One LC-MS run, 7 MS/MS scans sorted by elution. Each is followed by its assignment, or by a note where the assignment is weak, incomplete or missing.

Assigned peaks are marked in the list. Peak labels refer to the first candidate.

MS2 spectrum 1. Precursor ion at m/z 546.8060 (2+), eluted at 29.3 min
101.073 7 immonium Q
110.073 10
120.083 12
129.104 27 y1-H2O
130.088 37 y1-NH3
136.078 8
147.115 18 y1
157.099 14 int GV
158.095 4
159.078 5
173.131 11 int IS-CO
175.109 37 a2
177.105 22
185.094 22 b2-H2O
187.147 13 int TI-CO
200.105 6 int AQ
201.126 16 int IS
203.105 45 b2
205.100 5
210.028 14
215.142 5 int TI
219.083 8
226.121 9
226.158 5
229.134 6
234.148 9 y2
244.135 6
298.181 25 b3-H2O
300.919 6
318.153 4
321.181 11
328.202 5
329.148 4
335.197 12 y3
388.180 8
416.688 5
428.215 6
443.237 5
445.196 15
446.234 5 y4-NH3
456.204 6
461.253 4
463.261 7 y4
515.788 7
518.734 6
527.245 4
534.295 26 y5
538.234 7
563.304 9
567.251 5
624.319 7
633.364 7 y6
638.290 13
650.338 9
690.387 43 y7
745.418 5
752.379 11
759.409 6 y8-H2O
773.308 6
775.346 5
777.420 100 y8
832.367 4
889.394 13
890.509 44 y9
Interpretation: TTISGVAQTSK
Estimated probability: 99%

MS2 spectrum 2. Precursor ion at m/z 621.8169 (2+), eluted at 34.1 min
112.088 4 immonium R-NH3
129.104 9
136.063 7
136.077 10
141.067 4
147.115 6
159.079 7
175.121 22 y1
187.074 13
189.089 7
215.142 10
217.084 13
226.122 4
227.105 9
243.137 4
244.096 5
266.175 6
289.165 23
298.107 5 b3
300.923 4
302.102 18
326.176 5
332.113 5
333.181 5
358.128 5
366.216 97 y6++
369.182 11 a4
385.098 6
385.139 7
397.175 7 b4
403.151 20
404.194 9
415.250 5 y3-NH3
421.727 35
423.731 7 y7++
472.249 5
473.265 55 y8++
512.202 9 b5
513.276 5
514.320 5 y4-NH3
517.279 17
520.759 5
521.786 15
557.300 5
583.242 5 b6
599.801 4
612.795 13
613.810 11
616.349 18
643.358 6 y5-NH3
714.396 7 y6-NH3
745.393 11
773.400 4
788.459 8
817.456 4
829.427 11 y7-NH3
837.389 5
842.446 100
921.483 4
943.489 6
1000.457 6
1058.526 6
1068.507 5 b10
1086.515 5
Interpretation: (pyro)-QADVDAEVTRR
Estimated probability: 99%
Apparently also in the isolation window: ADDTPEVIDNR, charge 2, m/z 622.80; its peaks: 187.074 [b2]; 289.165 [y2]; 302.102 [b3]; 403.151 [b4]; 404.194 [y3]; 517.279 [y4]; 616.349 [y5]; 745.393 [y6]; 842.446 [y7]; 943.489 [y8]; 1058.526 [y9]

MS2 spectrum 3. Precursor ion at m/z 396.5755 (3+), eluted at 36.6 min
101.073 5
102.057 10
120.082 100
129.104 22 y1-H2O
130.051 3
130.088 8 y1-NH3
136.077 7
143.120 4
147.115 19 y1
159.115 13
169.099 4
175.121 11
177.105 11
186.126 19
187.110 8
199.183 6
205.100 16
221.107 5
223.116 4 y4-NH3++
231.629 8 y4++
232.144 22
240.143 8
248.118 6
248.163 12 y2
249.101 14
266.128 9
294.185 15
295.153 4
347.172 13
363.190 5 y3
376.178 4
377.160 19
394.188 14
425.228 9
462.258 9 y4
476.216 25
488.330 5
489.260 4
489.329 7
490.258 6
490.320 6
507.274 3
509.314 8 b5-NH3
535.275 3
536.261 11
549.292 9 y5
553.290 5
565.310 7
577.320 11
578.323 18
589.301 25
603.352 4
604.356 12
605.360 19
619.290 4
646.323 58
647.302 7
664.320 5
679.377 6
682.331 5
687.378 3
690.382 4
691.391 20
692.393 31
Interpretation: KVLANLSVDTK
Estimated probability: 90%
Apparently also in the isolation window: FGLEDGR, charge 2, m/z 397.20; its peaks: 175.121 [y1]; 205.100 [b2]; 232.144 [y2]; 347.172 [y3]; 476.216 [y4]; 589.301 [y5]; 646.323 [y6]

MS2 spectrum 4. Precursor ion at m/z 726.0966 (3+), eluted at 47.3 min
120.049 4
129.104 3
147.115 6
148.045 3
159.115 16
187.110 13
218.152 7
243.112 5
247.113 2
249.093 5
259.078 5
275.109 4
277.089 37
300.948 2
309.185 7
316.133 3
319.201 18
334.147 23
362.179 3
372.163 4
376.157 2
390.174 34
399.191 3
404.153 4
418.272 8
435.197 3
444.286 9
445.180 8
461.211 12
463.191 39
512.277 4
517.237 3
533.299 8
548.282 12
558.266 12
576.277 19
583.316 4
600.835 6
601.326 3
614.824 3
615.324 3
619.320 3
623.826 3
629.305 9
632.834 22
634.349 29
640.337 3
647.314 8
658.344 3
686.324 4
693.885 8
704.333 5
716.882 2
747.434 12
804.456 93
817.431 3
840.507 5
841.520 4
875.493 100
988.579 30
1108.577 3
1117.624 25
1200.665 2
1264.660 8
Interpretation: none found

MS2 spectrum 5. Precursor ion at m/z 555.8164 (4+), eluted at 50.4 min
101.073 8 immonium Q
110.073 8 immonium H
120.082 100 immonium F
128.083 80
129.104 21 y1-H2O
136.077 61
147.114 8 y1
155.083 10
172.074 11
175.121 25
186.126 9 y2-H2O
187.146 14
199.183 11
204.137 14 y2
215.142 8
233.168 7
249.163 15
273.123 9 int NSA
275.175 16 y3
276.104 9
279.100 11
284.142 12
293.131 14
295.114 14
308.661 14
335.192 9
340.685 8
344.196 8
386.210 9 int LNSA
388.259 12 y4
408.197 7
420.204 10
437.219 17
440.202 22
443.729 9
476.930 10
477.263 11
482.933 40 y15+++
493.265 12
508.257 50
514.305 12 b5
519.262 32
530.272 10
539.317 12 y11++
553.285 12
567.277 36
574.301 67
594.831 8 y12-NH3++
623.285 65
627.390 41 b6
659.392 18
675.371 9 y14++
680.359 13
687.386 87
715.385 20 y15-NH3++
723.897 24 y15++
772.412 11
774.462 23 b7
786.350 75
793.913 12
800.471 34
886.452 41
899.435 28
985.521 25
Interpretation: KLNSAIFPGSQGGPLEHVIAGK
Estimated probability: 90%

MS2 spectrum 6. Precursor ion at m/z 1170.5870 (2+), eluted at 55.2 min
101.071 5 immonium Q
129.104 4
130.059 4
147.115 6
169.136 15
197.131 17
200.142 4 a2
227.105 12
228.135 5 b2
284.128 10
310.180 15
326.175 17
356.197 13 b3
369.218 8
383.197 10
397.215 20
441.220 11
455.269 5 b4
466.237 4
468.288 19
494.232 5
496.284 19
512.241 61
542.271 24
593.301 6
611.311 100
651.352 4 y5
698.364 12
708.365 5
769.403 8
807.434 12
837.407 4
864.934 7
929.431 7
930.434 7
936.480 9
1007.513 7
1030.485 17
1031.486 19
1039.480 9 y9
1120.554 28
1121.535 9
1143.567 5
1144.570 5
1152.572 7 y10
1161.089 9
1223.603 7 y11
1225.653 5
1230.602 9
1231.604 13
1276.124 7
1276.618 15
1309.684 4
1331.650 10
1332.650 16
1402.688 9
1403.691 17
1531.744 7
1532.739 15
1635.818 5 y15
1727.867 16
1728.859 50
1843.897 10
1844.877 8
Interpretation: NLQVSYGQNLALSEGDLSFER
Estimated probability: 90%

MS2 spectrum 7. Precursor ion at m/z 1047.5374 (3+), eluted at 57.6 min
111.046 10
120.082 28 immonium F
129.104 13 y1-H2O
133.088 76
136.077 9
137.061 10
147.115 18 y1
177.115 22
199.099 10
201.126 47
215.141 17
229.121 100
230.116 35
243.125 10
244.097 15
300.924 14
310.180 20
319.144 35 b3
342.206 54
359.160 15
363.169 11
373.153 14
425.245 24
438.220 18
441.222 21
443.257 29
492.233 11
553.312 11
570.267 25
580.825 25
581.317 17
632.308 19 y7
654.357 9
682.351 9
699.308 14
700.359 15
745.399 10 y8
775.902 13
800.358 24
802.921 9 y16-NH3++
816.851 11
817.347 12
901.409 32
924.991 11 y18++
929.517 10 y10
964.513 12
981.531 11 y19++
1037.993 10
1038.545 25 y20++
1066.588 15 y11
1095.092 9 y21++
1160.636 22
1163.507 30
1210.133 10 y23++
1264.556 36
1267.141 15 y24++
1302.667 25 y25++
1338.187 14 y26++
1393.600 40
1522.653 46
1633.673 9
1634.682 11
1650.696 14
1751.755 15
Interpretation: FGNFAANDDINLQVQQGEIHALLGENGAGK
Estimated probability: 90%
Apparently also in the isolation window: DLLTQEETDFTTEEMYK, charge 2, m/z 1046.98; its peaks: 229.121 [b2]; 310.180 [y2]; 342.206 [b3]; 441.222 [y3]; 443.257 [b4]; 570.267 [y4]; 699.308 [y5]; 700.359 [b6]; 800.358 [y6]; 901.409 [y7]; 1163.507 [y9]; 1264.556 [y10]; 1393.600 [y11]; 1650.696 [y13]; 1751.755 [y14]

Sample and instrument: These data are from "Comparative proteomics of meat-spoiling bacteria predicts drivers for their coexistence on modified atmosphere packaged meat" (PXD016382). The sample: material: bacterial cells; medium: meat simulation medium; time: exponential growth phase. Enzyme used for proteolysis: trypsin. Acquired on Q Exactive HF-X with HCD.